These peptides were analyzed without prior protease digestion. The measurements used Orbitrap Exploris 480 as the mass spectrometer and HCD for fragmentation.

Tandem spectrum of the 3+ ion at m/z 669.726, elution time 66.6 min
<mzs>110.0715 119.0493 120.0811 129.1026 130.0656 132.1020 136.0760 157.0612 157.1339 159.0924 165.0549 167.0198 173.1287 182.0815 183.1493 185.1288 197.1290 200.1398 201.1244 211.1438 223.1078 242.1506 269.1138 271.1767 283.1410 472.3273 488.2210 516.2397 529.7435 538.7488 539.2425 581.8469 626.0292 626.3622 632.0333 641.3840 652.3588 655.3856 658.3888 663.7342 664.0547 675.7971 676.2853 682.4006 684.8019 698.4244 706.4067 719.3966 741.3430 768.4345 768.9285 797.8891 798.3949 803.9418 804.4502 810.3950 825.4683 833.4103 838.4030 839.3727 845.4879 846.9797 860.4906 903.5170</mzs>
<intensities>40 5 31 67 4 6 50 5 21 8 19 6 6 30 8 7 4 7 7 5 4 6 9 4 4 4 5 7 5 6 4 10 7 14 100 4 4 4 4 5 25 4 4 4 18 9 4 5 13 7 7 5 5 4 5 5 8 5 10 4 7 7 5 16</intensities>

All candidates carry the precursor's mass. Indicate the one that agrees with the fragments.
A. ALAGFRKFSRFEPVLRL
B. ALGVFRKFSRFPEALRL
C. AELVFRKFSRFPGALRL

B fits best. Matching the b and y ions to the spectrum gives 4 for A, 12 for B and 5 for C.

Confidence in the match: secure
Identified fragments: [(120.0811, "Imm-F"), (664.0547, "p-NH3+++"), (157.1339, "a2+"), (903.5170, "y15-NH3++"), (581.8469, "b10++"), (698.4244, "y6+"), (825.4683, "y13-NH3++"), (845.4879, "y7+"), (185.1288, "b2+"), (768.4345, "b13++"), (132.1020, "y1+"), (242.1506, "b3+"), (860.4906, "b15++"), (804.4502, "b14++ 13C"), (663.7342, "p-H2O+++"), (472.3273, "y4+"), (655.3856, "b11++"), (682.4006, "y11++"), (803.9418, "b14++"), (271.1767, "y2-NH3+")]